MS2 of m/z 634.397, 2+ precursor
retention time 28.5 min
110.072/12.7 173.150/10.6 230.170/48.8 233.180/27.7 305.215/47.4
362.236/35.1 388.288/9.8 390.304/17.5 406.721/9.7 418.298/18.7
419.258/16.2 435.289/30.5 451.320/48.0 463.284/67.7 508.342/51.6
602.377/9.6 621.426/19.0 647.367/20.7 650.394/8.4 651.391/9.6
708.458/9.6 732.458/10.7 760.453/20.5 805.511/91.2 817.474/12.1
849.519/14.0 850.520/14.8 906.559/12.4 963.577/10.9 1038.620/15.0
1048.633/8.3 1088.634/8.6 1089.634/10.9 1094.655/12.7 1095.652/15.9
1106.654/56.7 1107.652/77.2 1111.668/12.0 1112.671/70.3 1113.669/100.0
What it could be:
1. [+304.2071]-GTPSLGK[+304.2071] | 0.99
Formula: C44[13C]14H100N10[15N]4O16
Share of listed intensity explained: 43%
Bond coverage: 6 of 6
Stretches of unproven order: none
Fragment assignments: 805.51 = y5; 463.28 = b2; 508.34 = y2; 451.32 = y1; 305.22 = tag ion; 362.24 = b1; 435.29 = a2; 647.37 = b4; 760.45 = b5; 621.43 = y3; 906.56 = y6; 817.47 = b6; 732.46 = a5; 708.46 = y4

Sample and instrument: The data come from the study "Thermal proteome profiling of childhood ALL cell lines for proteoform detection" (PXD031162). Organism of origin: Homo sapiens. Experimental condition: material: cells; health: childhood B cell precursor acute lymphoblastic leukemia; extract: soluble protein after heat treatment; fraction: 56. Digestion: trypsin. For these measurements the instrument was Q Exactive HF and fragmentation was done by HCD.